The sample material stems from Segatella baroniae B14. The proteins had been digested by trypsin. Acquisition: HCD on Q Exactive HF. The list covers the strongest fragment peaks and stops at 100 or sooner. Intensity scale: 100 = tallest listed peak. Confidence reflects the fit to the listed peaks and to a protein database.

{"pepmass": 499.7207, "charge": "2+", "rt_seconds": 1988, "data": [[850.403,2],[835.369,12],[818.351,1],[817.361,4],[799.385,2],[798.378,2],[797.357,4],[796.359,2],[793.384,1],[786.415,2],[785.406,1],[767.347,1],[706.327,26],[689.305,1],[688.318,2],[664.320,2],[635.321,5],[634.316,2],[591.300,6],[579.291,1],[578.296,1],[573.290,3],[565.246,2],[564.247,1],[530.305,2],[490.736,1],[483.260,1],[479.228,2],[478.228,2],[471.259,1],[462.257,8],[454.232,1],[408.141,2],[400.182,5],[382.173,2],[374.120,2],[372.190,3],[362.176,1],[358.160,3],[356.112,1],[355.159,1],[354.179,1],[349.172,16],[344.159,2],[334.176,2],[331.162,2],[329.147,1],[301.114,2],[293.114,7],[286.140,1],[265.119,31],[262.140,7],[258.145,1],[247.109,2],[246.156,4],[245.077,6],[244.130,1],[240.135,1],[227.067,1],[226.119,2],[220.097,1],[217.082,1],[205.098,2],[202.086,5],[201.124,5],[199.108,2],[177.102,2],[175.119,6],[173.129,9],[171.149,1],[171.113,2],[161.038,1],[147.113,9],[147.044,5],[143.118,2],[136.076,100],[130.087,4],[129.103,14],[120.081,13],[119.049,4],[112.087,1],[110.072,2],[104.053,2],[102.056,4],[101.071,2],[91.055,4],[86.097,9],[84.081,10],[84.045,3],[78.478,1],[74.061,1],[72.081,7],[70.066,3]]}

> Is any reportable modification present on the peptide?
No.

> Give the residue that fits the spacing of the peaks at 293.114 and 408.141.
The gap is 115.027, which matches aspartate (D), residue mass 115.027.

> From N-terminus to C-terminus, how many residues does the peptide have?
It contains 8 residues.

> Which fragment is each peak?
y1 +K at 147.113, y2 +D at 262.140, y3 +S at 349.172, y4 +L at 462.257, y5 +E at 591.300, y6 +D at 706.327, y7 +E at 835.369, b2 +YE at 293.114, b3 +D at 408.141, y1-H2O at 129.103, y1-NH3 at 130.087, y2-H2O at 244.130, y3-H2O at 331.162, y5-H2O at 573.290, y6-H2O at 688.318, y6-NH3 at 689.305, y7-H2O at 817.361, a2 at 265.119, int(LS-CO) at 173.129, int(LS) at 201.124, int(ED-CO) at 217.082, int(ED-H2O) at 227.067, int(ED) at 245.077, int(EDE-H2O) at 356.112, int(DEL) at 358.160, int(EDE) at 374.120, immonium E-H2O at 84.045, immonium K-NH3 at 84.081, immonium L/I at 86.097, immonium E at 102.056, immonium Y at 136.076

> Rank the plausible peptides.
YEDELSDK, 0.99

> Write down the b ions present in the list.
b2 and b3.

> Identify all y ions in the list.
y1, y2, y3, y4, y5, y6 and y7.

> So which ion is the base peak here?
m/z 136.076 is identified as immonium Y, representing the immonium ion of tyrosine.

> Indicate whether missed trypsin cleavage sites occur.
Zero missed sites.